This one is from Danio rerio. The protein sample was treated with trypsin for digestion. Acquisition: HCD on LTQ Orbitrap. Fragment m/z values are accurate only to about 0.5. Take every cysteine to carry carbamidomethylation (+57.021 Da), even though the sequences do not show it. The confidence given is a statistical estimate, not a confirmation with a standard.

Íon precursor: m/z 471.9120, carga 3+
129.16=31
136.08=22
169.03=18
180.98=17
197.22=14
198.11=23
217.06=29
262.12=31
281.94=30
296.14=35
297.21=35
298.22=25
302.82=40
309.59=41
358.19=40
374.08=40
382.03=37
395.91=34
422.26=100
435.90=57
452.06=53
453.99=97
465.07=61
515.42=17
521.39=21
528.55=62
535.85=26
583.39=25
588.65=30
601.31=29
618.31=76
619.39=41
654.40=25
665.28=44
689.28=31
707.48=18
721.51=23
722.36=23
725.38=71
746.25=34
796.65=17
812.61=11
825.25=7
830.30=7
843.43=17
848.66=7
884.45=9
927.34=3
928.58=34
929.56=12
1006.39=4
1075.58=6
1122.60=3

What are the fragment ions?
521.39 -> y5, 618.31 -> y6, 689.28 -> y7, 928.58 -> y10, 465.07 -> y10²⁺, 528.55 -> y11²⁺, 358.19 -> b3, 583.39 -> b5, 654.40 -> b6, 725.38 -> b7, 129.16 -> y1-H2O, 601.31 -> y6-NH3, 217.06 -> a2, 619.39 -> y6 13C, 929.56 -> y10 13C

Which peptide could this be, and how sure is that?
DEIKPAAAPDTASK, 0.99

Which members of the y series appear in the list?
y5, y6, y7, y10 and y11.

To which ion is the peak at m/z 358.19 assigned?
m/z 358.19 is due to b3, that is, the first 3 residues (DEI), charge 1+.

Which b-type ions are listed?
b3, b5, b6 and b7.

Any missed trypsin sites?
No, none.